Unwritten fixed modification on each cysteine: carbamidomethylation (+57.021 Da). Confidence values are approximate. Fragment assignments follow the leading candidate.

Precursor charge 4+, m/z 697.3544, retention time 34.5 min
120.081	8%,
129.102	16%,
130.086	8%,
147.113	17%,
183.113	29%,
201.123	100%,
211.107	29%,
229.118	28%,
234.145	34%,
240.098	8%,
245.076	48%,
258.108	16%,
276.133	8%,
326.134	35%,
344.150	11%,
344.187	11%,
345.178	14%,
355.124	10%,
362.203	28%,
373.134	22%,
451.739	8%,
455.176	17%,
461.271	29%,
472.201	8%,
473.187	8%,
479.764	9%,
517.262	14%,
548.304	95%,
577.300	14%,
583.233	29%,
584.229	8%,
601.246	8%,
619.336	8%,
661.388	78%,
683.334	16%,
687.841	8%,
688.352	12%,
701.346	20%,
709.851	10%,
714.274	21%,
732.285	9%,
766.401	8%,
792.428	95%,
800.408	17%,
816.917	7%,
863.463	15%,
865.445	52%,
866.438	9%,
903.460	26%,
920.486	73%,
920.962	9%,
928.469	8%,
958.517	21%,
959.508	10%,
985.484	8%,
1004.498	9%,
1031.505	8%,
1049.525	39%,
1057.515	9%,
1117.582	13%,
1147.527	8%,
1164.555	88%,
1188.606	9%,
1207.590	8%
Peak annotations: 147.113 (y1); 958.517 (y8); 479.764 (y8++); 1188.606 (y10); 709.851 (y12++); 766.401 (y13++); 816.917 (y14++); 865.445 (y15++); 577.300 (y15+++); 517.262 (b5); 701.346 (b7); 800.408 (b8); 928.469 (b9); 1057.515 (b10); 129.102 (y1-H2O); 130.086 (y1-NH3); 920.962 (y16-H2O++); 985.484 (y17-NH3++); 683.334 (b7-H2O)
Ranking:
1. KETSAPSVQEPTLTETEPQTKLDEK | probable, 90%
PTMs: none | Elemental formula: C118H196N30O47 | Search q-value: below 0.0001 | Residues whose order the peaks leave open: K1-A5, P6-S7, T14-E15, T16-E17, P18-E24
Probably co-isolated: EVDEQMLSVQSK, charge 2, m/z 696.84; its peaks: 229.118 (b2); 234.145 (y2); 362.203 (y3); 461.271 (y4); 473.187 (b4); 548.304 (y5); 601.246 (b5); 661.388 (y6); 732.285 (b6); 792.428 (y7); 920.486 (y8); 1049.525 (y9); 1164.555 (y10)

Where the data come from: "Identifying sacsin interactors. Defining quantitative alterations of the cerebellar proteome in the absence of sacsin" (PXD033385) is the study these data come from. Species in the dataset: Homo sapiens and Mus musculus. Sample details: strain: C57BL/6; material: cerebellum; genotype: wild type; extract: whole tissue lysate (8 M urea); method: Orbitrap Exploris 480. The peptides result from digestion with trypsin. Fragmentation | HCD.